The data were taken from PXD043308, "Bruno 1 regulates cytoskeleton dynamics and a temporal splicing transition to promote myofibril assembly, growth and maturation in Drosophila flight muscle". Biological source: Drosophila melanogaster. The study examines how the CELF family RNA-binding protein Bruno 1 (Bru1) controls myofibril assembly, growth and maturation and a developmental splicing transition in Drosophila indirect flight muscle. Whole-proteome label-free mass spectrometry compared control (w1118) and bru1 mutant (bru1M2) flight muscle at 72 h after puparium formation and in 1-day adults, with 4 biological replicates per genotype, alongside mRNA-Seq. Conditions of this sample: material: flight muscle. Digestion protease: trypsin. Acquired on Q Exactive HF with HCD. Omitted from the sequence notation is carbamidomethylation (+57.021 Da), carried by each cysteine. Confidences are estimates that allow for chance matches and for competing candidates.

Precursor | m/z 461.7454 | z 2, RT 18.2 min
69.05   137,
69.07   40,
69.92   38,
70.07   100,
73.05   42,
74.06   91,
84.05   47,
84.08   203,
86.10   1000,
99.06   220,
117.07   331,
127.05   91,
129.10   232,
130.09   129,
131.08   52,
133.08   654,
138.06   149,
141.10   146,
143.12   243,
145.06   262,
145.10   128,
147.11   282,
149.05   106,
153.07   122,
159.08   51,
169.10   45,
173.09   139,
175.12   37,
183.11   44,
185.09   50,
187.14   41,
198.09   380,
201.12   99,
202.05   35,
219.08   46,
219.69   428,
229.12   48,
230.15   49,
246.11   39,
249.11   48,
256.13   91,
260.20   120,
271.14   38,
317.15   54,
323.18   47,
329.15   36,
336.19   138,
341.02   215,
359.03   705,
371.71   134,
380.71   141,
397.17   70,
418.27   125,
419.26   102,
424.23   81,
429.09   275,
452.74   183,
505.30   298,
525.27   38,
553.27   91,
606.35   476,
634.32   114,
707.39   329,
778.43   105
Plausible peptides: {"GSATTSGTLK": 0.99}
Mods: none
Molecular formula: C37H67N11O16
Precursor error: -0.5 ppm
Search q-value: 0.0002
Protein match: Titin (sls, Q9I7U4)
Taxon: Drosophila melanogaster
Peak labels: 74.06 immonium T; 84.08 immonium K-17; 86.10 immonium L/I; 117.07 a(2); 127.05 b(2)-18; 129.10 y(1)-18; 130.09 y(1)-17; 131.08 internal-SA-28; 145.06 b(2); 145.10 internal-AT-28; 147.11 y(1); 159.08 internal-SA; 173.09 internal-AT; 198.09 b(3)-18; 246.11 internal-TSG; 260.20 y(2); 317.15 b(4); 380.71 y(8)-18^2+; 418.27 y(4); 452.74 parent-18^2+; 505.30 y(5); 606.35 y(6); 707.39 y(7); 778.43 y(8)